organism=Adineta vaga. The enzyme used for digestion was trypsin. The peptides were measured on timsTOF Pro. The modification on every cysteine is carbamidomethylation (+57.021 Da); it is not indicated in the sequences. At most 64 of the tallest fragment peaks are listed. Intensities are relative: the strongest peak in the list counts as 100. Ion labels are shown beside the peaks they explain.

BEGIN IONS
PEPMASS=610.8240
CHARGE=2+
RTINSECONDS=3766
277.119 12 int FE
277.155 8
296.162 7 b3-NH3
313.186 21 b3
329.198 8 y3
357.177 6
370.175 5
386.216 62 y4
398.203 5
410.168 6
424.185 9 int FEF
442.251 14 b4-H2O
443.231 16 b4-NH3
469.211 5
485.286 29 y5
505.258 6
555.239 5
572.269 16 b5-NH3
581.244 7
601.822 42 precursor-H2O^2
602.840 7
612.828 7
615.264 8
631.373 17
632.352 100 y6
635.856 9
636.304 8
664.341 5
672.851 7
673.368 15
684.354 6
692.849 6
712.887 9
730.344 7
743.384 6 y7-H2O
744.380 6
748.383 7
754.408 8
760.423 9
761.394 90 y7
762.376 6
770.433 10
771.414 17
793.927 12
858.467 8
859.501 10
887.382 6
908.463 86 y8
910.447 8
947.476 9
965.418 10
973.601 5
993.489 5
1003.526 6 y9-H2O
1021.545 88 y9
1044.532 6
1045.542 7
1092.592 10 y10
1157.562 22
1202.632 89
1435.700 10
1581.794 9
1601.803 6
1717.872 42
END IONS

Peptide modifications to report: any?
None.

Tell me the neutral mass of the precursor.
1219.633 Da; that is (m/z − 1.00728) times 2.

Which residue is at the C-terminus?
The residue is arginine (R).

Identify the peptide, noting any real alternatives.
QALFEFVGPGR (0.99)

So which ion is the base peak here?
The peak at m/z 632.352 is the ion y6, which here means the last 6 residues (FVGPGR), charge 1+.

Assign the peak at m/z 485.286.
The peak at m/z 485.286 is assigned to y5, which represents the last 5 residues (VGPGR), charge 1+.

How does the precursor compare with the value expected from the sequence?
m/z (calc) = 610.8248; error = -1.2 ppm.